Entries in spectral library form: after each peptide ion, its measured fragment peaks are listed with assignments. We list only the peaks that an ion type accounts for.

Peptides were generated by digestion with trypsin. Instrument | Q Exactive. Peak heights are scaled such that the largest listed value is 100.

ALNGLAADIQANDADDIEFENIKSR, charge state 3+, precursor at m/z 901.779
120.081 23 immonium F
143.082 16 int(AA)
157.134 99 a2
171.113 17 int(GL)
172.072 56 int(NG)
175.119 32 y1
185.128 55 b2
200.103 15 int(QA)
201.123 53 int(DI-CO)
228.134 17 int(LN)
229.118 26 int(DI)
230.077 15 int(ND)
242.150 62 int(IQ)
258.108 73 int(AAD)
262.151 59 y2
285.156 100 int(LNG)
299.172 16 b3
300.155 15 int(ADI)
301.114 19 int(AND)
314.146 15 int(QAN)
339.166 62 b4-NH3
356.192 88 b4
357.175 24 int(DIQ)
371.193 36 int(LAAD)
390.246 57 y3
427.233 14 int(IQAN)
428.212 23 int(ADIQ)
452.252 16 b5-NH3
503.333 20 y4
617.374 55 y5
746.417 38 y6
893.483 72 y7
924.430 19 y16-NH3 2+
1022.526 73 y8
1135.611 48 y9
1250.637 38 y10
1365.664 32 y11
1436.703 34 y12
1551.729 18 y13
1665.767 24 y14
1736.813 26 y15
Probability correct: 0.99

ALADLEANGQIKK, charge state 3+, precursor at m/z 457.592
129.102 58 y1-H2O
130.086 12 y1-NH3
147.113 15 y1
157.134 100 a2
159.077 8 int(AD-CO)
173.092 4 int(EA-CO)
185.128 31 b2
186.087 10 int(AN)
187.072 15 int(AD)
201.087 4 int(EA)
201.123 41 int(DL-CO)
215.139 17 int(LE-CO)
229.118 14 int(DL)
242.186 10 int(IK)
243.134 14 int(LE)
257.196 5 y2-H2O
275.208 19 y2
300.128 8 int(NGQ)
358.161 5 int(DLE)
388.291 10 y3
413.214 4 int(NGQI)
429.198 4 int(ADLE)
435.246 4 y8-H2O 2+
573.373 12 y5
670.395 5 y6-NH3
687.415 17 y6
741.425 7 y7-NH3
758.452 37 y7
869.486 7 y8-H2O
870.475 6 y8-NH3
887.495 24 y8
1000.578 5 y9
Probability correct: 0.99

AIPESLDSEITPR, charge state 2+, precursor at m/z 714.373
157.134 41 a2
175.119 14 y1
185.128 9 b2
255.145 14 y2-NH3
272.172 27 y2
296.124 17 int(PES-H2O)
314.134 46 int(PES)
373.223 19 y3
486.305 23 y4
542.247 12 int(PESLD)
615.351 11 y5
622.314 13 y11 2+
702.378 72 y6
817.404 55 y7
930.488 24 y8
1017.522 100 y9
1128.556 11 y10-H2O
1146.563 37 y10
1243.617 24 y11
Probability correct: 0.99